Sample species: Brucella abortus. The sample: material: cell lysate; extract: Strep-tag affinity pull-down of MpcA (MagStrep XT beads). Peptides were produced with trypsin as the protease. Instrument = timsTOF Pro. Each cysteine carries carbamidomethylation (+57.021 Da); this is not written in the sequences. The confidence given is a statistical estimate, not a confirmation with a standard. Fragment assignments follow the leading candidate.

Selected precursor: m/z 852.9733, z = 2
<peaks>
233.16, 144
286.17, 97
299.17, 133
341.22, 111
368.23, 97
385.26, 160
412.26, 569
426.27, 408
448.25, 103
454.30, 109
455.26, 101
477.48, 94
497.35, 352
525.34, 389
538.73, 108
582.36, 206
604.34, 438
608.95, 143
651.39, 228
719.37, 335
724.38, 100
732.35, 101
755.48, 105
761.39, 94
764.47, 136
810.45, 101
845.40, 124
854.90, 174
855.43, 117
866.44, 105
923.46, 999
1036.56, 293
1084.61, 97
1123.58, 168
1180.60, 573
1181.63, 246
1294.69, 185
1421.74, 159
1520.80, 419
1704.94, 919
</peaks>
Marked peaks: 448.25 y4; 604.34 y6 +GV; 719.37 y7 +D; 866.44 y8 +F; 923.46 y9 +G; 1123.58 y11 +SL; 1180.60 y12 +G; 1421.74 y15 +GAL; 1520.80 y16 +V; 341.22 b4; 412.26 b5 +A; 525.34 b6 +L; 582.36 b7 +G; 651.39 b8-18; 764.47 b9-18; 497.35 a6; 1704.94 precursor; 299.17 GALG internal
Best candidate: AIVGALGSLGFDGVSSVR
Estimated confidence: high
Modifications: none
Formula: C75H125N21O24
Calculated monoisotopic mass: 1703.9206 Da
Explained intensity: 66%
Bonds covered: 11 of 17
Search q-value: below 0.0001
Protein match: Phosphoribosylformylglycinamidine synthase subunit PurS (purS, Q57DR4)
Position in protein: 21-38
Protein's organism: Brucella abortus
Precursor neutral mass: 1703.932 Da
Residues whose order the peaks leave open: A1-I2, S8-L9, G13-V14, S15-R18